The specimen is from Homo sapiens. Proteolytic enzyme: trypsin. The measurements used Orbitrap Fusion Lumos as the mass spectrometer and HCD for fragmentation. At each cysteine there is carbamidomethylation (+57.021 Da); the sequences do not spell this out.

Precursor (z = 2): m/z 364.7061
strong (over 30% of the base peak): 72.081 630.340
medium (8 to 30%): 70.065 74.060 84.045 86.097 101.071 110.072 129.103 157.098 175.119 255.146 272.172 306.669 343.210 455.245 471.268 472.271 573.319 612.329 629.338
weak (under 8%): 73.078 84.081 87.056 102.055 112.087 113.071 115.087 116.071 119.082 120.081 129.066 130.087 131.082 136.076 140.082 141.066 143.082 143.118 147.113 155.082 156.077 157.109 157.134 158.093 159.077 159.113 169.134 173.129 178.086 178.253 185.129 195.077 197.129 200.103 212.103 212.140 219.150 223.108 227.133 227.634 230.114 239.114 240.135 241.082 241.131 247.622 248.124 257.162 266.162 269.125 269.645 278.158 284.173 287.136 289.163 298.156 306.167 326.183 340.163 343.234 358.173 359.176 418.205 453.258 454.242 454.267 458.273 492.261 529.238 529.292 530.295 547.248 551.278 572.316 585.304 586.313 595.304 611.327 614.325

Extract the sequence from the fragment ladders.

The precursor at m/z 364.7061, charge 2+, has a neutral mass of 727.398 Da.

y ladder from the C-terminus, baseline water + proton = 19.018:
y1 175.119: +156.101 = R
y2 272.172: +97.053 = P
y3 343.210: +71.038 = A
y4 471.268: +128.058 = Q
y5 572.316: +101.048 = T
y6 629.338: +57.022 = G
What is left from the last y ion to MH+: 99.07 = V

VGTQAPR is the matched peptide, and its calculated mass is 727.398 Da.

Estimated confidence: very high
Annotation: 175.119 -> y1; 272.172 -> y2; 343.210 -> y3; 471.268 -> y4; 572.316 -> y5; 629.338 -> y6; 157.098 -> b2; 157.109 -> y1-H2O; 158.093 -> y1-NH3; 255.146 -> y2-NH3; 326.183 -> y3-NH3; 453.258 -> y4-H2O; 454.242 -> y4-NH3; 611.327 -> y6-H2O; 306.167 -> y6-H2O 2+; 240.135 -> b3-H2O; 129.103 -> a2; 269.125 -> int GTQ-H2O; 287.136 -> int GTQ; 358.173 -> int GTQA; 70.065 -> immonium P; 72.081 -> immonium V; 74.060 -> immonium T; 84.045 -> immonium Q-NH3; 101.071 -> immonium Q; 112.087 -> immonium R-NH3